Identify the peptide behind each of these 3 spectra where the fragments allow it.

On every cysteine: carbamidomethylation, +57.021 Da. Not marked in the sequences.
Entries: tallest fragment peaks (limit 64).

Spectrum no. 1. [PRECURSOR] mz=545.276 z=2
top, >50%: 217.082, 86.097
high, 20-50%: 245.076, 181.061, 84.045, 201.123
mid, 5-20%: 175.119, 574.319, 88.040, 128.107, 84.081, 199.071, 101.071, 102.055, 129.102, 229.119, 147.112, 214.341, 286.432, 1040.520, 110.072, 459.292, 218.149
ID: DEGTLDLQAK
Posterior probability: 0.99
Competing matches: none in contention
Backbone bonds with an ion: 5 of 9
Ion assignments:
imm(E-18)	84.05
imm(K-17)	84.08
imm(L/I)	86.10
a1	88.04
imm(Q)	101.07
imm(E)	102.06
y1-18	129.10
y1	147.11
y2-17	201.12
a2	217.08
y2	218.15
internal-LD	229.12
b2	245.08
y4	459.29
y5	574.32

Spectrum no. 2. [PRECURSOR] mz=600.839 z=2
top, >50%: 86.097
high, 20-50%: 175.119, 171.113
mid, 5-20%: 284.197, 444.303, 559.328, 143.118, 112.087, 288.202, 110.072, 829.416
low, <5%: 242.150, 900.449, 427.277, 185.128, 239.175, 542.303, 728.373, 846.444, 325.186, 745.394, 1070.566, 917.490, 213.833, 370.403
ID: IGLATADDIRR
Posterior probability: 0.99
Competing matches: none in contention
Backbone bonds with an ion: 7 of 10
Ion assignments:
imm(L/I)	86.10
imm(R-17)	112.09
a2	143.12
b2	171.11
y1	175.12
internal-LA	185.13
internal-GLA	242.15
b3	284.20
y3-17	427.28
y3	444.30
y4-17	542.30
y4	559.33
y6-17	728.37
y6	745.39
y7-17	829.42
y7	846.44
y8-17	900.45
y10-17	1070.57

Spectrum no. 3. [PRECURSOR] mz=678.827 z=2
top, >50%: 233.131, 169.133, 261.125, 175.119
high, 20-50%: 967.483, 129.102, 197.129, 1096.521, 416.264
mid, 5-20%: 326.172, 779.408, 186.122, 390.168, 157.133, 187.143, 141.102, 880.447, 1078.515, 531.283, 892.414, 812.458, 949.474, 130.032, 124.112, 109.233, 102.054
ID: M[Oxidation]LESTTFDQIR
Posterior probability: 0.50
Competing matches: M[Oxidation]LESTTFDQLR, probability 0.50
Ion assignments (best match):
imm(E)	102.05
y1	175.12
b2-64	197.13
a2	233.13
b2	261.13
b3-64	326.17
b3	390.17
y3	416.26
y4	531.28
y6	779.41
y7	880.45
y8-18	949.47
y8	967.48
y9-18	1078.52
y9	1096.52

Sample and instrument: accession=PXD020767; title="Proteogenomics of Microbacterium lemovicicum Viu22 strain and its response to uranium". The sample originates from Microbacterium sp. LEw-1055. Sample details: strain: Viu22. Digested with trypsin. Which instrument? Q Exactive HF.